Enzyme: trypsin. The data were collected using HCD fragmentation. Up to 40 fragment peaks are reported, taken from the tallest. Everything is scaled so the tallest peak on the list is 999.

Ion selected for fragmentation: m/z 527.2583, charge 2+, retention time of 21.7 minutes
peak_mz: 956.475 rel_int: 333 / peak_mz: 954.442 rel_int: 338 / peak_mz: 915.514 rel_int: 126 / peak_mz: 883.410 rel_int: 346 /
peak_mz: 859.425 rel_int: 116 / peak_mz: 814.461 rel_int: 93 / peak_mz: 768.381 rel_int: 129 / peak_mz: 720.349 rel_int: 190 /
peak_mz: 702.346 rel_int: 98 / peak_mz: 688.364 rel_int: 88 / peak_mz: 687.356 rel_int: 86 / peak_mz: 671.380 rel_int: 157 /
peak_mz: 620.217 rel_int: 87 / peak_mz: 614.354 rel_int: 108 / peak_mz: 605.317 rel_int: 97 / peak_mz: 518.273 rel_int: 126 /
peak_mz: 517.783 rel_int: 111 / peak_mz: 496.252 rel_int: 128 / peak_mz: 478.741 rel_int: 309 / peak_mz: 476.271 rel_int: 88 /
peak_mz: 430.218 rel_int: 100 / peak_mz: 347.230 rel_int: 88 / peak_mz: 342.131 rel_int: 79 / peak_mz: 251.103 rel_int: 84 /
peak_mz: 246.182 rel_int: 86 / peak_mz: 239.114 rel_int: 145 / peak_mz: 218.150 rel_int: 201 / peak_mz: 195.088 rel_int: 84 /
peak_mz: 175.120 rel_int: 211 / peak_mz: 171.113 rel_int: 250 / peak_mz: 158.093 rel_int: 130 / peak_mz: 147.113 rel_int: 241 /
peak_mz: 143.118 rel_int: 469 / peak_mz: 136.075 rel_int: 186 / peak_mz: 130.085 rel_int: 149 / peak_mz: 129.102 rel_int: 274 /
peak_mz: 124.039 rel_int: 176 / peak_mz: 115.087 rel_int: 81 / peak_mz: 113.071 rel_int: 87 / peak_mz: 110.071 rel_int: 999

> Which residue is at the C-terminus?
Lysine, written K.

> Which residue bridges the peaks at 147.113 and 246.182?
Subtraction gives 99.069, which matches the residue mass of valine (V) (99.068).

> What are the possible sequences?
VADYEETVK (firm)

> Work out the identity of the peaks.
- 129.102: y1-H2O
- 130.085: y1-NH3
- 136.075: immonium Y
- 143.118: a2
- 147.113: y1
- 171.113: b2
- 246.182: y2
- 347.230: y3
- 476.271: y4
- 605.317: y5
- 768.381: y6
- 883.410: y7
- 954.442: y8

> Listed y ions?
y1, y2, y3, y4, y5, y6, y7 and y8.

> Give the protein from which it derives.
Alpha-aminoadipic semialdehyde dehydrogenase (ALDH7A1, P49419), residues 85 to 93.

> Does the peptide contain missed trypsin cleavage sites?
None.

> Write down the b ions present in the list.
b2.